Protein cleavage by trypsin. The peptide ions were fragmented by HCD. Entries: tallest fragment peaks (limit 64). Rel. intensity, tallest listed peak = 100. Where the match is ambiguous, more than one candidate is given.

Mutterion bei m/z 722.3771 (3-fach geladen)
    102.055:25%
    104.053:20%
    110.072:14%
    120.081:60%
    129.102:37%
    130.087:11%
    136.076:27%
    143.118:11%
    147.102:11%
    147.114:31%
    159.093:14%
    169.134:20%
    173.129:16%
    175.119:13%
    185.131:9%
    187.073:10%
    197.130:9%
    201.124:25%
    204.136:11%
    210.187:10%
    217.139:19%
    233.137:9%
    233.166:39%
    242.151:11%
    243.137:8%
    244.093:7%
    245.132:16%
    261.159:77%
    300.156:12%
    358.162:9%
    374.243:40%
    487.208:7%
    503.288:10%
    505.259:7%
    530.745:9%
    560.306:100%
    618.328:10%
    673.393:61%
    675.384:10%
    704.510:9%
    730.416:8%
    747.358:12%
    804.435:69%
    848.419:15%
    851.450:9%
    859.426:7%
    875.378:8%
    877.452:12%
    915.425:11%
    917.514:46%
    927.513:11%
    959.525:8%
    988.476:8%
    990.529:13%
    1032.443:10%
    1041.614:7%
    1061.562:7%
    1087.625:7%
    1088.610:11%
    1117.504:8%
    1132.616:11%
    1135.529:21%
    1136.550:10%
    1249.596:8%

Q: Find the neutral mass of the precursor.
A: Subtract 1.00728 from the m/z and multiply the result by 3: 2164.109 Da.

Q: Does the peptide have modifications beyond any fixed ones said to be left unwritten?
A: The answer is no.

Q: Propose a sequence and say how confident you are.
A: LFLEDETTEGIIMLGEIGGK
Match probability: 0.99

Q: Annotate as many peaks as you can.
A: 147.114 is y1 +K | 204.136 is y2 +G | 560.306 is y6 | 673.393 is y7 +L | 804.435 is y8 +M | 917.514 is y9 +I | 1087.625 is y11 +GI | 261.159 is b2 +LF | 374.243 is b3 +L | 503.288 is b4 +E | 618.328 is b5 +D | 747.358 is b6 +E | 848.419 is b7 +T | 1135.529 is b10 +TEG | 129.102 is y1-H2O | 130.087 is y1-NH3 | 243.137 is y5-H2O++ | 1117.504 is b10-H2O | 233.166 is a2 | 187.073 is EG internal | 217.139 is IM-CO internal | 245.132 is IM internal | 300.156 is EGI internal | 358.162 is LED internal | 487.208 is LEDE internal | 102.055 is imm. E | 104.053 is imm. M | 120.081 is imm. F

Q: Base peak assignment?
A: The ion y6 accounts for m/z 560.306: the last 6 residues (GEIGGK), charge 1+.

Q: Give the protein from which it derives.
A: Succinate--CoA ligase [ADP-forming] subunit alpha, mitochondrial (LSC1, P53598), residues 224 to 243.

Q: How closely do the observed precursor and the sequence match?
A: We calculate m/z 722.3731, so the error is +5.6 ppm.